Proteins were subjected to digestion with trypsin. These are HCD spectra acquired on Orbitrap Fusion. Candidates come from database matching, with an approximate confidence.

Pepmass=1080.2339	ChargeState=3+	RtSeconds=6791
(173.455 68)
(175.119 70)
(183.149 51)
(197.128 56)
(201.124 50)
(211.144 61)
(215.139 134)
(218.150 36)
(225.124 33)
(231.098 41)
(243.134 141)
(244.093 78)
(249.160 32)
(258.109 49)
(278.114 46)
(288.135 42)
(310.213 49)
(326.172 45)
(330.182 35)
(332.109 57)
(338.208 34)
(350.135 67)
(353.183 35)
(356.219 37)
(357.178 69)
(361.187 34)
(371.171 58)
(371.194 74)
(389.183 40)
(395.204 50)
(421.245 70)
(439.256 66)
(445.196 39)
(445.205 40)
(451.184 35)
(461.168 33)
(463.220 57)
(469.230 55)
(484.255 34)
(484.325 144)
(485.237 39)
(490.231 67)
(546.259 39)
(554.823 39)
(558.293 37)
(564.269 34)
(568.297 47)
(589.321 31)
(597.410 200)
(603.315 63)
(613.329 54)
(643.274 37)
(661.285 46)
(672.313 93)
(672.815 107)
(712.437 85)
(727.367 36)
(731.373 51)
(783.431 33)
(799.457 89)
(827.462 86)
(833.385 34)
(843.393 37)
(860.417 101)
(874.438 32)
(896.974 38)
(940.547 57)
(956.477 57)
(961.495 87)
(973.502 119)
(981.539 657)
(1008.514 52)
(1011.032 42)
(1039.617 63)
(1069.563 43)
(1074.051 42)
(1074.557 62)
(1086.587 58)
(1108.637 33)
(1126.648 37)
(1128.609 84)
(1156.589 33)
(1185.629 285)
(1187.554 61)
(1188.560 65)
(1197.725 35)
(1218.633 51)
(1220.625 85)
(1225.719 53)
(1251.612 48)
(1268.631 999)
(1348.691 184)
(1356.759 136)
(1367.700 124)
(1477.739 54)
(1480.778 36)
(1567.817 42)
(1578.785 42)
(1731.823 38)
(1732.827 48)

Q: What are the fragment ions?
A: y(2) +AK (218.150); y(5) +EEI (589.321); y(7) +PI (799.457); y(11) (1218.633); b(5) (613.329); b(7) +TI (827.462); b(8) +L (940.547); b(9) +V (1039.617); b(10) +S (1126.648); b(11) +V (1225.719); b(12) +M (1356.759); b(16)++ (896.974); b(17)++ +E (961.495); b(18)++ +V (1011.032); b(21)++ +GSF (1156.589); b(22)++ +Q (1220.625); y(2)-NH3 (201.124); b(10)-H2O (1108.637); b(10)-H2O++ (554.823); b(20)-H2O++ (1074.051); a(11) (1197.725); precursor-NH3+++ (1074.557)

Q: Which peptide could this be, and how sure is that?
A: VLREDTILVSVMHANNEVGSFQPIEEIAK
Chance of being right: 99%
Probably co-isolated: LSEDFSLVPYGSLNLEYGR, charge 2, m/z 1080.04; its peaks: y(1) (175.119); y(3) (395.204); b(4) (445.196); y(9) (1008.514); y(11) (1268.631); y(12) (1367.700); y(13) (1480.778); y(14) (1567.817)